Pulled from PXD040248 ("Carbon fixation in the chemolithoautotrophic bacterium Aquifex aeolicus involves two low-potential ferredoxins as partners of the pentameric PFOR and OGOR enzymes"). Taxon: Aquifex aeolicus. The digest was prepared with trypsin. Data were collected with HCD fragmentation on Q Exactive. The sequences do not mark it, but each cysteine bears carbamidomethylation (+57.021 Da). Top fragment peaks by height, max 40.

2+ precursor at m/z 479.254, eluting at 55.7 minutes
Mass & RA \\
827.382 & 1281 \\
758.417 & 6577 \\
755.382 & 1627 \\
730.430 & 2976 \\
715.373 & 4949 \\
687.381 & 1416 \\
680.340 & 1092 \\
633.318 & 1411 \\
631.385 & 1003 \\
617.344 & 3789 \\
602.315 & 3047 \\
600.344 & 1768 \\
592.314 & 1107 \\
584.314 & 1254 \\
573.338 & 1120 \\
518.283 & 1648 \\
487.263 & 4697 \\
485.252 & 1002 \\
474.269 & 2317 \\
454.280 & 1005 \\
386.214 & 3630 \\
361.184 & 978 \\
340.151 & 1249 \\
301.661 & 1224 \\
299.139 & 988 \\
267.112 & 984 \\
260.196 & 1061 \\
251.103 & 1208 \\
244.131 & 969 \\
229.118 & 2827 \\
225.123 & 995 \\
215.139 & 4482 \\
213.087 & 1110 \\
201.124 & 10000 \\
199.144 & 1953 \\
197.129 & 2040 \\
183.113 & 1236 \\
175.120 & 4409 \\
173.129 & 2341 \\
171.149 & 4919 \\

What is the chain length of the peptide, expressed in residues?
Peptide length = 8 residues.

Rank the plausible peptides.
- EIDITPNR | 99%

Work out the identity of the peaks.
y1 = 175.120, a2 = 215.139, b2-H2O = 225.123, y4++ = 244.131, b3-H2O = 340.151, y3 = 386.214, y4 = 487.263, y5 = 600.344, y6 = 715.373

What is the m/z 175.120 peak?
The peak at m/z 175.120 is y1: the last residue (R), charge 1+.